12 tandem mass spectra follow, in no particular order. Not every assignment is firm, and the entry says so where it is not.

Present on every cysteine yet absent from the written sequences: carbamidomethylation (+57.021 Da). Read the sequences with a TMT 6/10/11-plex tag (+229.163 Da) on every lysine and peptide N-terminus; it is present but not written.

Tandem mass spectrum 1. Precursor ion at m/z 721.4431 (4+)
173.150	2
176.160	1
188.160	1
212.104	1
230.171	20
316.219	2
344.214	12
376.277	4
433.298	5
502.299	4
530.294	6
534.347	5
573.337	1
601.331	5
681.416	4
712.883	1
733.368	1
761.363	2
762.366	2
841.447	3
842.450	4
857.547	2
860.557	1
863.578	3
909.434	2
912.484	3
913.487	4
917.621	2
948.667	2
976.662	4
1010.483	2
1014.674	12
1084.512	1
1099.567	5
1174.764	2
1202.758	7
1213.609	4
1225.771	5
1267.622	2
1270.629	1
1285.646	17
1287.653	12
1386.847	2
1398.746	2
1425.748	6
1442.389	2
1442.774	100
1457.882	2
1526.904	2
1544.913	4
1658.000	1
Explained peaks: 376.277 y1 +K; 917.621 y4 +PSK; 1014.674 y5 +P; 1225.771 y7 +PN; 863.578 b3 +YLK; 976.662 b4 +L; 1202.758 b6 +PE; 1386.847 b8 +PS; 1457.882 b9 +A; 1544.913 b10 +S; 1658.000 b11 +L; 1526.904 b10-H2O; 948.667 a4; 1174.764 a6; 230.171 tag ion
Peptide matches:
1. YLKLPEPSASLPNPPSKK (prob. 99%)
Bond coverage: 10 of 17
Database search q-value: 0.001
From protein: Ribonuclease H2 subunit B (RNASEH2B, Q5TBB1)
Position in protein: 231-248

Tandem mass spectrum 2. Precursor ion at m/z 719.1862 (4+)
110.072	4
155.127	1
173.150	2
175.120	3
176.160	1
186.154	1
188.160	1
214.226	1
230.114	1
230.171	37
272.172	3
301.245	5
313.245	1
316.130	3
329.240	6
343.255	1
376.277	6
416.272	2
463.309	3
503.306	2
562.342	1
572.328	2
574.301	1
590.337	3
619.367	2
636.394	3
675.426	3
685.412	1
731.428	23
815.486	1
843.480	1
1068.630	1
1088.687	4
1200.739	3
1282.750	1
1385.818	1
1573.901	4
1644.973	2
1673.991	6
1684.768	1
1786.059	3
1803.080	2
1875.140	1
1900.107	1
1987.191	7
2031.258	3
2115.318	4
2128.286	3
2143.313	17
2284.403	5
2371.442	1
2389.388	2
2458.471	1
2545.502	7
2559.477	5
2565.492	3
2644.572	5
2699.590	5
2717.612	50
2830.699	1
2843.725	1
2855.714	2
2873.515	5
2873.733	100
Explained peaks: 376.277 y1 +K; 463.309 y2 +S; 2458.471 y19; 2545.502 y20 +S; 329.240 b1 +V; 416.272 b2 +S; 301.245 a1; 2873.733 precursor; 230.171 tag ion
Peptide matches:
1. VSVLKSDLQAIINQGTLATSK (prob. 50%)

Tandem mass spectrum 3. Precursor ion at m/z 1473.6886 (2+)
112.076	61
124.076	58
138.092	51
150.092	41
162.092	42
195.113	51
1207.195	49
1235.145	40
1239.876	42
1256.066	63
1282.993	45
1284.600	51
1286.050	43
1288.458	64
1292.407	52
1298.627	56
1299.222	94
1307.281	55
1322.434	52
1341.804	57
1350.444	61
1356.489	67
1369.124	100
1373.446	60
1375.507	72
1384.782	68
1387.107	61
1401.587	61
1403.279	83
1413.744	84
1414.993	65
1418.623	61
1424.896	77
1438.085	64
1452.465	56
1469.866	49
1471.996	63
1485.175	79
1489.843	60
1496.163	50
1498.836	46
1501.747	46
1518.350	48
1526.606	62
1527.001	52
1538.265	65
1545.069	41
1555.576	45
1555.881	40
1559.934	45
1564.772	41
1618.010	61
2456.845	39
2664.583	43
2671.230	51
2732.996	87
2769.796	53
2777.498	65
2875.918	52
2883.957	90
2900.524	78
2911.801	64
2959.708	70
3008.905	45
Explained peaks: 1418.623 y12; 1413.744 b11; 1401.587 y12-NH3
Peptide matches:
1. TTVAHCISVSQDYIFCGCADGTVR (prob. 60%)

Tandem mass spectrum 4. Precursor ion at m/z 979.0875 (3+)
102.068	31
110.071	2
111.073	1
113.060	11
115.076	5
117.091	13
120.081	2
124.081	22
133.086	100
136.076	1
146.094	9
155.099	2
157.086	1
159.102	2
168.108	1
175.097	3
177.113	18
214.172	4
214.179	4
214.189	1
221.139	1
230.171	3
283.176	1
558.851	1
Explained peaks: none
Peptide matches: no reliable match

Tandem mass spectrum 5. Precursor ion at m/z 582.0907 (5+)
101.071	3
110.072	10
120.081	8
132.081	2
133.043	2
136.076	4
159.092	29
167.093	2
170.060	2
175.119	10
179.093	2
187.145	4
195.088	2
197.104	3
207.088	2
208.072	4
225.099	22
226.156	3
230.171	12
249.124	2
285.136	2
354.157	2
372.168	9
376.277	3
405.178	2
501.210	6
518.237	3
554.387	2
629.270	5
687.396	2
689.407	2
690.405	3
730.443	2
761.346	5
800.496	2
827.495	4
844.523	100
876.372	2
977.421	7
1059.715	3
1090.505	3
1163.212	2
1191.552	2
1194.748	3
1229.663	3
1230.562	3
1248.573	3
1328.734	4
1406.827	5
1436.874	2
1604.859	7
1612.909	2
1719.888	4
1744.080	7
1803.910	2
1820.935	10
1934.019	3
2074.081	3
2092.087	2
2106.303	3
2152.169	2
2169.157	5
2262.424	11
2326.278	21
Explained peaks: none
Peptide matches: no reliable match

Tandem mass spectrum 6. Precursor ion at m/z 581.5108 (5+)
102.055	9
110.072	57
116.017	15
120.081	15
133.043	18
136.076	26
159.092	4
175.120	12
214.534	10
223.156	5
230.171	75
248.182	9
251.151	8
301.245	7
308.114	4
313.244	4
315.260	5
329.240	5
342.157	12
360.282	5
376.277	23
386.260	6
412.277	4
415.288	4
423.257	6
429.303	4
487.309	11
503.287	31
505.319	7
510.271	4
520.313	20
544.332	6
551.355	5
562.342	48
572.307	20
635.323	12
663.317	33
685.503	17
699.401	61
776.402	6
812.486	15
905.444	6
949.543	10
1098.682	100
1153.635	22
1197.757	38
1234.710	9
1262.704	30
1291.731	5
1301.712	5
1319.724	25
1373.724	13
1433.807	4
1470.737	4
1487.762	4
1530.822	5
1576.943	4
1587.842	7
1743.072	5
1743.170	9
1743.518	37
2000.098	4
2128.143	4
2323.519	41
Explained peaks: 376.277 y1 +K; 505.319 y2 +E; 562.342 y3 +G; 699.401 y4 +H; 812.486 y5 +L; 949.543 y6 +H; 1153.635 y8 +GF; 1373.724 y10 +GY; 1487.762 y11 +N; 2128.143 y15; 503.287 b2 +LC; 663.317 b3 +C; 776.402 b4 +L; 905.444 b5 +E; 1262.704 b6 +K; 1319.724 b7 +G; 1530.822 b9 +PN; 1587.842 b10 +G; 487.309 y2-H2O; 544.332 y3-H2O; 1470.737 y11-NH3; 1301.712 b7-H2O; 315.260 a1; 635.323 a3; 1234.710 a6; 1291.731 a7; 223.156 internal-HL-CO; 251.151 internal-HL; 342.157 internal-GFH; 415.288 internal-KG; 102.055 immonium E; 110.072 immonium H; 120.081 immonium F; 133.043 immonium C(cam); 136.076 immonium Y; 230.171 tag ion
Peptide matches:
1. LCCLEKGPNGYGFHLHGEK (prob. 99%)
Bond coverage: 16 of 18
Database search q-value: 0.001
From protein: Na(+)/H(+) exchange regulatory cofactor NHE-RF1 (NHERF1, O14745)
Position in protein: 14-32

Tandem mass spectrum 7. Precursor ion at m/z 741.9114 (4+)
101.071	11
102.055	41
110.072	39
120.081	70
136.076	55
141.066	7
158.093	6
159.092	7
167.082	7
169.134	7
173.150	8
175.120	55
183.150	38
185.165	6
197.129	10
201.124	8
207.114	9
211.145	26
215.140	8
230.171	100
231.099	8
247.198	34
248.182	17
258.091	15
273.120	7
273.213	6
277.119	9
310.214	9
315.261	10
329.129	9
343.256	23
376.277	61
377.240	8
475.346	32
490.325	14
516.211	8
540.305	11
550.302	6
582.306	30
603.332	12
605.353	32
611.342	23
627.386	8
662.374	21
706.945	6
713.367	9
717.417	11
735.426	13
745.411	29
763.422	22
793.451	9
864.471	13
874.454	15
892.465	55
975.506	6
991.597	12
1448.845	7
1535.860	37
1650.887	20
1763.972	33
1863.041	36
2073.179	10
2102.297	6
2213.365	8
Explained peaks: 175.120 y1 +R; 550.302 y4 +FID; 713.367 y5 +Y; 1535.860 y10; 1650.887 y11 +D; 1763.972 y12 +L; 1863.041 y13 +V; 2073.179 y15 +PI; 343.256 b1 +L; 490.325 b2 +F; 605.353 b3 +D; 662.374 b4 +G; 763.422 b5 +T; 892.465 b6 +E; 158.093 y1-NH3; 273.120 y2-NH3; 745.411 b5-H2O; 874.454 b6-H2O; 315.261 a1; 735.426 a5; 864.471 a6; 183.150 internal-PI-CO; 201.124 internal-SL; 211.145 internal-PI; 231.099 internal-TE; 310.214 internal-PIV; 101.071 immonium Q; 102.055 immonium E; 110.072 immonium H; 120.081 immonium F; 136.076 immonium Y; 230.171 tag ion
Peptide matches:
1. LFDGTEPIVLDSLKQHYFIDR (prob. 99%)
Bond coverage: 13 of 20
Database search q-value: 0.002
From protein: BTB/POZ domain-containing protein KCTD1 (KCTD1, Q719H9)
Position in protein: 59-79

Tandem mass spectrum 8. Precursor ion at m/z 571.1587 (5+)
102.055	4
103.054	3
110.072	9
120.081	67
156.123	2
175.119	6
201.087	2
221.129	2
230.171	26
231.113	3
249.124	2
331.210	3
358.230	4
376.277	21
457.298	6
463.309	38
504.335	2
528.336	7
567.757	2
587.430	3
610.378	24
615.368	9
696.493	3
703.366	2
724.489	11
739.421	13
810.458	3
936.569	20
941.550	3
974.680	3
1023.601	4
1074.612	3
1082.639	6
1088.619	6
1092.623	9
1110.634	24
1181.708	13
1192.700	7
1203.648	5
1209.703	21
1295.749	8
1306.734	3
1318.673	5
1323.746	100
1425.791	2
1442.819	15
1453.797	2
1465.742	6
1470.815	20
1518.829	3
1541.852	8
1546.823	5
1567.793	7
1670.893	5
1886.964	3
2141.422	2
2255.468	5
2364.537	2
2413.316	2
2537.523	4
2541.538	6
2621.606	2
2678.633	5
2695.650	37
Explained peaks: none
Peptide matches: unknown

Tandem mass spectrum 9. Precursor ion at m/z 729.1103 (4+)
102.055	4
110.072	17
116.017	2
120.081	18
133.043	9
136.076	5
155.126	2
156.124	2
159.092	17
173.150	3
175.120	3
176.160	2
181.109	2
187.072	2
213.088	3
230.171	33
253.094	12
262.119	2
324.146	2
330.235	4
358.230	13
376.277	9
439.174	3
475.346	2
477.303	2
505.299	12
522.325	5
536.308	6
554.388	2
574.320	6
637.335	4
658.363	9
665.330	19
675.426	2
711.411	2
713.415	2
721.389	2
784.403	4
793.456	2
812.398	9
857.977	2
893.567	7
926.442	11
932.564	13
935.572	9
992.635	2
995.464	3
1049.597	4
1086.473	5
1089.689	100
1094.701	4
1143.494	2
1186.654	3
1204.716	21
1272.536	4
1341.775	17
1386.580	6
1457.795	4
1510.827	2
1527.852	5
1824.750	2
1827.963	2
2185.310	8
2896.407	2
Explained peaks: 376.277 y1 +K; 536.308 y2 +C; 893.567 y3 +K; 992.635 y4 +V; 1089.689 y5 +P; 1204.716 y6 +D; 1341.775 y7 +H; 1527.852 y8 +W; 1827.963 y11 +GEN; 358.230 b1 +Q; 505.299 b2 +F; 665.330 b3 +C; 812.398 b4 +F; 926.442 b5 +N; 1086.473 b6 +C; 1143.494 b7 +G; 1272.536 b8 +E; 1386.580 b9 +N; 1824.750 b12 +WHD; 1510.827 y8-NH3; 330.235 a1; 477.303 a2; 637.335 a3; 784.403 a4; 187.072 internal-GE; 213.088 internal-DP; 253.094 internal-HD; 262.119 internal-FN; 324.146 internal-WH; 439.174 internal-WHD; 554.388 internal-PVK; 102.055 immonium E; 110.072 immonium H; 120.081 immonium F; 133.043 immonium C(cam); 159.092 immonium W; 230.171 tag ion
Peptide matches:
1. QFCFNCGENWHDPVKCK (prob. 99%)
Bond coverage: 16 of 16
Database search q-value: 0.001
From protein: E3 ubiquitin-protein ligase ARIH1 (ARIH1, Q9Y4X5)
Position in protein: 302-318

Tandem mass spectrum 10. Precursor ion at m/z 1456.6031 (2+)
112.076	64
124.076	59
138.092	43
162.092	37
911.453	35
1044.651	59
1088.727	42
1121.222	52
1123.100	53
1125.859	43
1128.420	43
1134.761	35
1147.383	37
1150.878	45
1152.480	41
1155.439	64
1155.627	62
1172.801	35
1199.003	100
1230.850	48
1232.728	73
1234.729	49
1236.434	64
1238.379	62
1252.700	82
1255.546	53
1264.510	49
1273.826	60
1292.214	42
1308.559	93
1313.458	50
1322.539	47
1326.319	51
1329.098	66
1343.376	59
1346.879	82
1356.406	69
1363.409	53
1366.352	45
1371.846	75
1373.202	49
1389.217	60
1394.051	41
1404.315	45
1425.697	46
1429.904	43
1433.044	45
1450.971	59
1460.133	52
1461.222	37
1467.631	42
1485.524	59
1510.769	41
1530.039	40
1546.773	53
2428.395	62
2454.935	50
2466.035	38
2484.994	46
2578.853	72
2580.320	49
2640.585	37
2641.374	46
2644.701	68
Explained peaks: none
Peptide matches: no confident match

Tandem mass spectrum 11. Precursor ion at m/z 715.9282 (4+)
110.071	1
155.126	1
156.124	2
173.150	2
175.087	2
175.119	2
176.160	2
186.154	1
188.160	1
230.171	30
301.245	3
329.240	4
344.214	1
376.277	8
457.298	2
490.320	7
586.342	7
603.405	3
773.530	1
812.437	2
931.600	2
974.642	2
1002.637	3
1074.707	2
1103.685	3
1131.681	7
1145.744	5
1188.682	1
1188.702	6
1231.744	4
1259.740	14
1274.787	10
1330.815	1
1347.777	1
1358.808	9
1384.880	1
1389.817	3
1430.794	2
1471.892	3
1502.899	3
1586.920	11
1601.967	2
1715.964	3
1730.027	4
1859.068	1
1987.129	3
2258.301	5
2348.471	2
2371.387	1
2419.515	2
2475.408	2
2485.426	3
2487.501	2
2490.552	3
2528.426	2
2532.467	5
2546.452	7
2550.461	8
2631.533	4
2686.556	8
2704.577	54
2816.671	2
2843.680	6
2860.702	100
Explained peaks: 376.277 y1 +K; 490.320 y2 +N; 603.405 y3 +I; 1074.707 y5 +KN; 1145.744 y6 +A; 1274.787 y7 +E; 1389.817 y8 +D; 1502.899 y9 +L; 1601.967 y10 +V; 1730.027 y12 +GA; 1859.068 y13 +E; 1987.129 y15 +GA; 2532.467 y18 +SKT; 329.240 b1 +V; 773.530 b3 +SK; 931.600 b5 +TG; 1002.637 b6 +A; 1131.681 b7 +E; 1188.702 b8 +G; 1259.740 b9 +A; 1358.808 b10 +V; 1471.892 b11 +L; 1586.920 b12 +D; 1715.964 b13 +E; 2258.301 b16 +AKN; 2371.387 b17 +I; 2485.426 b18 +N; 457.298 b5-H2O++; 586.342 b8-NH3++; 301.245 a1; 974.642 a6; 1103.685 a7; 1231.744 a9; 1330.815 a10; 2860.702 precursor; 230.171 tag ion
Peptide matches:
1. VSKTGAEGAVLDEAKNINK (prob. 99%)
Bond coverage: 16 of 18
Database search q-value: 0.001

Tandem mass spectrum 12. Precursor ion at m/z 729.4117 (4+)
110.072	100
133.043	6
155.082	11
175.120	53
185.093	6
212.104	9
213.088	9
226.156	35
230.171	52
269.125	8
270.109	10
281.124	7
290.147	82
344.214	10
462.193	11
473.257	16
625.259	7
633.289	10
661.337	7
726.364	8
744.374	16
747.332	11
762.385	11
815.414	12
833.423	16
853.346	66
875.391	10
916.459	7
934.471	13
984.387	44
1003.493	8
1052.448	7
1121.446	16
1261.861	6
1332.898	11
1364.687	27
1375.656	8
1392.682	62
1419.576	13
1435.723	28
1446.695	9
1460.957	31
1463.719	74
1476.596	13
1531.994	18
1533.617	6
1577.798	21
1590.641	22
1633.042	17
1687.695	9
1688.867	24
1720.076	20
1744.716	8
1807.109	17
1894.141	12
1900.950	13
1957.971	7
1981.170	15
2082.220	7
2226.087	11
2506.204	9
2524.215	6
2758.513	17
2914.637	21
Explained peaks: 1261.861 y6; 1332.898 y7 +A; 1460.957 y9 +GA; 1531.994 y10 +A; 1633.042 y11 +T; 1720.076 y12 +S; 1807.109 y13 +S; 1894.141 y14 +S; 1981.170 y15 +S; 2082.220 y16 +T; 661.337 b5; 762.385 b6 +T; 833.423 b7 +A; 934.471 b8 +T; 744.374 b6-H2O; 815.414 b7-H2O; 916.459 b8-H2O; 1003.493 b9-H2O; 2914.637 precursor; 230.171 tag ion
Peptide matches:
1. EGTGSTATSSSSTAGAAGKGKGK (prob. 98%)
Bond coverage: 12 of 22
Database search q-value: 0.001
From protein: Eukaryotic translation initiation factor 3 subunit H (EIF3H, O15372)
Position in protein: 6-28

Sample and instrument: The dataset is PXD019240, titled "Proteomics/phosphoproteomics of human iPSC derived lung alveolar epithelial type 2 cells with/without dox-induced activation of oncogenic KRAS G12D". Sample species: Homo sapiens. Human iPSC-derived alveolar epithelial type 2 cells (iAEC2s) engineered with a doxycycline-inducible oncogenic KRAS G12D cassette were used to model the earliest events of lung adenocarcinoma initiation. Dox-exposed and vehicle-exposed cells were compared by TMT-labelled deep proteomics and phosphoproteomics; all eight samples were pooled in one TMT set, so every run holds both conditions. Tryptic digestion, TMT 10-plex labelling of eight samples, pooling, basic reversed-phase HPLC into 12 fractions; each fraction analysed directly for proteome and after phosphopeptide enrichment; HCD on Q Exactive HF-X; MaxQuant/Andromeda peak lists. Digestion was done with trypsin. Run on Q Exactive HF-X. Processing: isotope clusters collapsed and converted to charge 1; other peaks left as measured.